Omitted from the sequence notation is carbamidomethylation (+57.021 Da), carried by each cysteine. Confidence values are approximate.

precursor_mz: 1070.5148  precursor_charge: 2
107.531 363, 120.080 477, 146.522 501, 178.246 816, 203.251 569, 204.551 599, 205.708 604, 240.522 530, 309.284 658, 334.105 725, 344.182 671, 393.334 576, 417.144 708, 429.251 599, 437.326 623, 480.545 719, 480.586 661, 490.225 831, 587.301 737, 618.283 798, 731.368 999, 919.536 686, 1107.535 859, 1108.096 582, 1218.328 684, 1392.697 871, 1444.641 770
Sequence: DM[+15.9949]ATEIAATLAFSAIQNNDK
Conf.: very likely, 90%
PTMs: oxidation on M2; Formula: C90H146N24O34S; Mass error: -0.2 ppm; Bonds covered: 6 of 19; Precursor neutral mass: 2139.015 Da; Order taken from the database: D1-A3, T4-A7, A8-L10, A11-A14, N17-K20
Peaks accounted for: y6 731.368, y13 1392.697, y10 1107.535, y4 490.225, y5 618.283, b3 334.105, b4-H2O 417.144, int. TEI 344.182, imm. F 120.080

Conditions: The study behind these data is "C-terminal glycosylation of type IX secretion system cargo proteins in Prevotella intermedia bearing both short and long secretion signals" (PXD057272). This one is from Prevotella intermedia ATCC 25611 = DSM 20706. Recorded for this sample: strain: ATCC 25611; medium: brain-heart infusion and tryptic soy broth with hemin, vitamin K and cysteine; time: 24 h growth. Protease used: trypsin. These spectra were measured on Orbitrap Fusion Lumos.